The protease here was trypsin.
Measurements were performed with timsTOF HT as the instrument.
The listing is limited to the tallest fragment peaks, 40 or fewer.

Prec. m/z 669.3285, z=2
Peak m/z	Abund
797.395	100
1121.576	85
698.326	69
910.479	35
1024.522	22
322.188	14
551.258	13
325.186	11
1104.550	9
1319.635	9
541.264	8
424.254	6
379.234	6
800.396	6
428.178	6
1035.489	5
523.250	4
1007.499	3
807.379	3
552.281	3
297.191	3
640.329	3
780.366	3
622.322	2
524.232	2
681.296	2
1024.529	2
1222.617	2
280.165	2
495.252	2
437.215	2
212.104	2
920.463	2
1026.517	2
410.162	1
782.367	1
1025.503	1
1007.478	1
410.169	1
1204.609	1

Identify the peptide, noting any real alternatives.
{"DTPNIVFNDFR": "very high, 99%"}

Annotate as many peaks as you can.
| m/z | ion |
|---|---|
| 212.104 | int. PN |
| 322.188 | y2 |
| 325.186 | int. PNI |
| 410.169 | b4-H2O |
| 424.254 | int. PNIV |
| 428.178 | b4 |
| 437.215 | y3 |
| 523.250 | b5-H2O |
| 524.232 | b5-NH3 |
| 541.264 | b5 |
| 551.258 | y4 |
| 552.281 | y9-H2O++ |
| 622.322 | b6-H2O |
| 640.329 | b6 |
| 681.296 | y5-NH3 |
| 698.326 | y5 |
| 780.366 | y6-NH3 |
| 797.395 | y6 |
| 910.479 | y7 |
| 1007.499 | y8-NH3 |
| 1024.522 | y8 |
| 1104.550 | y9-NH3 |
| 1121.576 | y9 |
| 1204.609 | y10-H2O |
| 1222.617 | y10 |

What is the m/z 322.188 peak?
Ion: y2. m/z: 322.188. Corresponds to the last 2 residues (FR), charge 1+.

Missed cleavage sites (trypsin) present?
None were missed.

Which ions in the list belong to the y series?
y2, y3, y4, y5, y6, y7, y8, y9 and y10.

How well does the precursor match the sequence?
The theoretical m/z is 669.3279, which gives an error of +1.0 ppm.